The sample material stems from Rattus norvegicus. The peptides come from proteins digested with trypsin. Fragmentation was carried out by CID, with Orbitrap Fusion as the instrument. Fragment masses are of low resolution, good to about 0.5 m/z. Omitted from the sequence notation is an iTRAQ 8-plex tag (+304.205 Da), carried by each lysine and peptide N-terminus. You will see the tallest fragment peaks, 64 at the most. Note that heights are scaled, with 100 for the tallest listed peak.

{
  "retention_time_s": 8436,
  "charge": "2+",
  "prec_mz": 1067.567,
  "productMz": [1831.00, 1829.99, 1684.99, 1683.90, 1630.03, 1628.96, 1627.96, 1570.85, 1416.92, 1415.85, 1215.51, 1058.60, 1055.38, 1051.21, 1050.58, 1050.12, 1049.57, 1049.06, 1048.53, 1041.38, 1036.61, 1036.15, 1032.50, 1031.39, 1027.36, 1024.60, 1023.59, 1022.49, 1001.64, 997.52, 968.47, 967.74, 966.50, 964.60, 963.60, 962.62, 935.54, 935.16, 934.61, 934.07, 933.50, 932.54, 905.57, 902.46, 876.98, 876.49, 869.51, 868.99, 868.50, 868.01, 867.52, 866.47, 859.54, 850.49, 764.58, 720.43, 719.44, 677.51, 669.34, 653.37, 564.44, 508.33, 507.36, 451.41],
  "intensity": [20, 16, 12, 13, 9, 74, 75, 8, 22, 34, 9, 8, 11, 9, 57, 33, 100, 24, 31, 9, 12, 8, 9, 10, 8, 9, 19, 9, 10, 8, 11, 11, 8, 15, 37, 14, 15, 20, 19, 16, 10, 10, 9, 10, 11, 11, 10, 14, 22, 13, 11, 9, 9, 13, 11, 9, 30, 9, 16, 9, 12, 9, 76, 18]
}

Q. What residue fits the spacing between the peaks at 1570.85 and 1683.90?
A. Gap: 113.05 | Match: leucine or isoleucine (L/I) | Residue mass: 113.08

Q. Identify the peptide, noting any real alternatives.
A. SDPDGYEFLEILK - 95%

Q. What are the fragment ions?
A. 507.36 [b2], 1627.96 [y11], 1628.96 [y11 13C], 1415.85 [y9], 719.44 [b4], 1416.92 [y9 13C], 451.41 [y1], 1683.90 [b12], 1684.99 [b12 13C], 564.44 [y2], 1215.51 [b8], 677.51 [y3], 508.33 [b2 13C], 720.43 [b4 13C], 1058.60 [p-H2O^2], 1570.85 [b11]